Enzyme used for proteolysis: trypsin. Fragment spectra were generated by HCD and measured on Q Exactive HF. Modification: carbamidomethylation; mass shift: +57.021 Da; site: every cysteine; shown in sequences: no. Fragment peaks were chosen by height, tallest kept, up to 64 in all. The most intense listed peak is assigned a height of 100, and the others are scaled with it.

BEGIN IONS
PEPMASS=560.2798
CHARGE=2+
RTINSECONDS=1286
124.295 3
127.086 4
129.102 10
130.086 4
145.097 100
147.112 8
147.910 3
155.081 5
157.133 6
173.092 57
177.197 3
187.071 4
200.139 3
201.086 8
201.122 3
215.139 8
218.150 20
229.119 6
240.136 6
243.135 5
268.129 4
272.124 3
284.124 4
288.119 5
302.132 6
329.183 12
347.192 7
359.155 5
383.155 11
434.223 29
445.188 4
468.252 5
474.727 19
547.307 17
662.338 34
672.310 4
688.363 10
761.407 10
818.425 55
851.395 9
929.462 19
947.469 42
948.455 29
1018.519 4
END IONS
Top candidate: TAEGVDLSEAK, near certain, 99%
Precursor neutral mass: 1118.545 Da
Order not fixed by the main ion series: T1-A2
Assignments: 145.097 -> a2+; 173.092 -> b2+; 818.425 -> y8+; 947.469 -> y9+; 662.338 -> y6+; 434.223 -> y4+; 218.150 -> y2+; 929.462 -> y9-H2O+; 547.307 -> y5+; 329.183 -> y3-H2O+; 129.102 -> y1-H2O+; 761.407 -> y7+; 147.112 -> y1+; 201.086 -> internal AE; 347.192 -> y3+; 302.132 -> b3+; 229.119 -> internal DL; 155.081 -> b2-H2O+; 288.119 -> internal SEA; 359.155 -> b4+; 130.086 -> y1-NH3+; 187.071 -> internal EG; 284.124 -> b3-H2O+; 201.122 -> y2-NH3+; 272.124 -> internal GVD; 200.139 -> y2-H2O+